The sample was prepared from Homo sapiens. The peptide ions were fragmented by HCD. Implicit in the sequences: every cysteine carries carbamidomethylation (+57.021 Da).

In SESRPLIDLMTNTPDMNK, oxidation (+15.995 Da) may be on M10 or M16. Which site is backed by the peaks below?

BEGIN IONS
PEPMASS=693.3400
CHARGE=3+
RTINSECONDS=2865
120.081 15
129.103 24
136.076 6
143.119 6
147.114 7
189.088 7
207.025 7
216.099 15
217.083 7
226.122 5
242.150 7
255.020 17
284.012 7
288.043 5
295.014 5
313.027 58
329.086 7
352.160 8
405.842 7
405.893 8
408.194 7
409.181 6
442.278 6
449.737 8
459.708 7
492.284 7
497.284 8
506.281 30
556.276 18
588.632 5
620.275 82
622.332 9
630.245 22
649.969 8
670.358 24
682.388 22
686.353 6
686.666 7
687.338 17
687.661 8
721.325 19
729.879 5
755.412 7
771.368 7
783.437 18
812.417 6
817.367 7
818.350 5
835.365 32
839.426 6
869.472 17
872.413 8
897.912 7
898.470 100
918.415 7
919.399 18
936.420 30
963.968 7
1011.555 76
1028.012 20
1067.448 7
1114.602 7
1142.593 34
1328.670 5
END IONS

The evidence from y5 at 620.275, y7 at 835.365 and b10 at 1142.593 fits M16 and not M10. Answer: M16 (SESRPLIDLMTNTPDM[Oxidation]NK).

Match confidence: 99%
Annotation: y1-H2O = 129.103, y1 = 147.114, a2 = 189.088, internal-TN = 216.099, b2 = 217.083, y6-H2O++ = 352.160, y3 = 408.194, y7-H2O++ = 409.181, b8++ = 449.737, y8-H2O++ = 459.708, b9-H2O++ = 497.284, b9++ = 506.281, y5-CH4SO = 556.276, y5 = 620.275, b11++ = 622.332, b6 = 670.358, parent-H2O+++ = 687.338, parent-NH3+++ = 687.661, y6 = 721.325, b13++ = 729.879, y7-CH4SO = 771.368, b7 = 783.437, y7-H2O = 817.367, y7-NH3 = 818.350, y7 = 835.365, y8-CH4SO = 872.413, b8 = 898.470, y8-H2O = 918.415, y8-NH3 = 919.399, y8 = 936.420, b9 = 1011.555, y9 = 1067.448, a10 = 1114.602, b10 = 1142.593